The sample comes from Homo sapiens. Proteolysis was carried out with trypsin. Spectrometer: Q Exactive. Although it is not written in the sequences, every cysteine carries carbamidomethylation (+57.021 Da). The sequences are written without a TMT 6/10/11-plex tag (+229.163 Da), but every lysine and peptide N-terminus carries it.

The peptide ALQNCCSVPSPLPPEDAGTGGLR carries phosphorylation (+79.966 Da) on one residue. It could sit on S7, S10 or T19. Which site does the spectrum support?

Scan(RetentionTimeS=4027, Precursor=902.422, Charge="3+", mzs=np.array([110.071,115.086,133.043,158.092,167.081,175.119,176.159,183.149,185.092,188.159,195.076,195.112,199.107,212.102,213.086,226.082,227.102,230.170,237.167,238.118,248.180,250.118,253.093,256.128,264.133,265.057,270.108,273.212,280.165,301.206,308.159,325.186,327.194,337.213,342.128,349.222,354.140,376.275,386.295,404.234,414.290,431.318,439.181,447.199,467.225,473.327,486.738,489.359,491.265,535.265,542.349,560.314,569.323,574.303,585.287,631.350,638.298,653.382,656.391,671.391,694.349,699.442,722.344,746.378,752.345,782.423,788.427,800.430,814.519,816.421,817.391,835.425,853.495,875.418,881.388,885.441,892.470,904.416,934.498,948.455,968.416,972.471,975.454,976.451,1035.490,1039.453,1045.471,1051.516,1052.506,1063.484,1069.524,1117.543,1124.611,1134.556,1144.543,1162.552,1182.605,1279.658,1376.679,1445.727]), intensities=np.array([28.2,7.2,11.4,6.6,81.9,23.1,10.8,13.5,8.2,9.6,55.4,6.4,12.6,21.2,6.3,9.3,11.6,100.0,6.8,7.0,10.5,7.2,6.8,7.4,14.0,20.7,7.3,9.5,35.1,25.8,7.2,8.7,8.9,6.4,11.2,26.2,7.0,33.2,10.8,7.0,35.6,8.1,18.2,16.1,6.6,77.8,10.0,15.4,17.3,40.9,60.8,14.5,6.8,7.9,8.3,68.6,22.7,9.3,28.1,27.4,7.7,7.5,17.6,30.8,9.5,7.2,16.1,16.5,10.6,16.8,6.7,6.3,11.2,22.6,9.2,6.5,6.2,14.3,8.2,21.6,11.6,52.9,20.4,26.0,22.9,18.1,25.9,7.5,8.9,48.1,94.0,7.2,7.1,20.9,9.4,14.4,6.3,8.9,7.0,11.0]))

The site is S10, that is, ALQNCCSVPS[Phospho]PLPPEDAGTGGLR. b(7) at 1063.484 and b(8) at 1162.552 can be explained by S10 but not by S7. The evidence from y(7) at 631.350, y(10) at 972.471 and y(11) at 1069.524 fits S10 and not T19.

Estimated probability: 99%
Annotation: 230.170 is intact tag, 1069.524 is y(11), 631.350 is y(7), 542.349 is b(3), 972.471 is y(10), 1063.484 is b(7), 535.265 is y(11)²⁺, 414.290 is b(2), 746.378 is y(8), 656.391 is b(4), 976.451 is b(6), 1045.471 is b(7)-H2O, 301.206 is b(1), 175.119 is y(1), 1035.490 is a(7), 875.418 is y(9), 948.455 is a(6), 1134.556 is a(8), 439.181 is int PPED, 816.421 is b(5), 788.427 is a(5), 560.314 is y(6), 1162.552 is b(8), 133.043 is imm(C(cam)), 342.128 is int PED, 1445.727 is y(15)-H3PO4, 386.295 is a(2), 486.738 is y(10)²⁺, 273.212 is a(1), 1144.543 is b(8)-H2O, 1279.658 is y(13), 1052.506 is y(11)-NH3, 1051.516 is y(11)-H2O, 158.092 is y(1)-NH3, 1182.605 is y(12)